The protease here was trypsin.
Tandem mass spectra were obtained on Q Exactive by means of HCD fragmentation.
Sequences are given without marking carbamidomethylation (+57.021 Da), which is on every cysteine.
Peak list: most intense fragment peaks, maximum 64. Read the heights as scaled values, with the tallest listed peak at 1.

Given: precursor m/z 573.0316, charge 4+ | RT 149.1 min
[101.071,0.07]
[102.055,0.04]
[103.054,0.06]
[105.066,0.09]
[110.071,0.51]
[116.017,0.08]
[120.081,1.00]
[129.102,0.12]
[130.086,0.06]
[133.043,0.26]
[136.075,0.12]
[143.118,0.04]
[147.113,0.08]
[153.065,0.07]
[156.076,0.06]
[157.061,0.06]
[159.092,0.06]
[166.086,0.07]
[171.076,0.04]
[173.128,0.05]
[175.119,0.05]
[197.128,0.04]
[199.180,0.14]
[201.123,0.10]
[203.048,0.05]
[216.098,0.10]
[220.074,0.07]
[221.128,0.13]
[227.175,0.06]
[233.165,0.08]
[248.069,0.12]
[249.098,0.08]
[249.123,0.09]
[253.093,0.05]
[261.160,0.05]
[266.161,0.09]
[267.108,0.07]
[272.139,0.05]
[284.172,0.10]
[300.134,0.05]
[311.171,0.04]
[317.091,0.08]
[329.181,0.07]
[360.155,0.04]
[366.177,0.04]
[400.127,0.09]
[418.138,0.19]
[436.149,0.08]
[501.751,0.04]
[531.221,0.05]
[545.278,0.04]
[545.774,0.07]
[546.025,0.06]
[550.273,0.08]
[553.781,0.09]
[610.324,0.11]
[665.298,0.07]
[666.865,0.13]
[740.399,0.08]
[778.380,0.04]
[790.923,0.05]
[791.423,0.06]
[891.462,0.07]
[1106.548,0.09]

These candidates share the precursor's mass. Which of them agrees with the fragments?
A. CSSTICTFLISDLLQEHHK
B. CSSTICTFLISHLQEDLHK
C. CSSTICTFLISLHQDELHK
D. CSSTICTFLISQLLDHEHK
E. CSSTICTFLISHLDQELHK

Candidate D. b and y ions that find a matching peak: 12 for A, 10 for B, 10 for C, 14 for D and 10 for E.

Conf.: firm, 99%
Interpreted peaks:
101.071,imm. Q
102.055,imm. E
110.071,imm. H
120.081,imm. F
129.102,y1-H2O
130.086,y1-NH3
133.043,a1
147.113,y1
173.128,int(IS-CO)
199.180,int(LI-CO)
201.123,int(IS)
216.098,int(SQ)
220.074,a2
221.128,int(TF-CO)
227.175,int(LI)
233.165,int(FL-CO)
248.069,b2
249.098,int(HE-H2O)
249.123,int(TF)
253.093,int(DH)
261.160,int(FL)
266.161,y2-H2O
267.108,int(HE)
284.172,y2
311.171,int(ISQ-H2O)
317.091,b3-H2O
329.181,int(ISQ)
366.177,int(LDH)
418.138,b4-H2O
436.149,b4
501.751,y8-NH3^2
531.221,b5-H2O
550.273,y4
553.781,y9^2
610.324,y10^2
665.298,y5
666.865,y11^2
740.399,y12^2
778.380,y6
790.923,y13^2
791.423,y13^2 13C
891.462,y7
1106.548,y9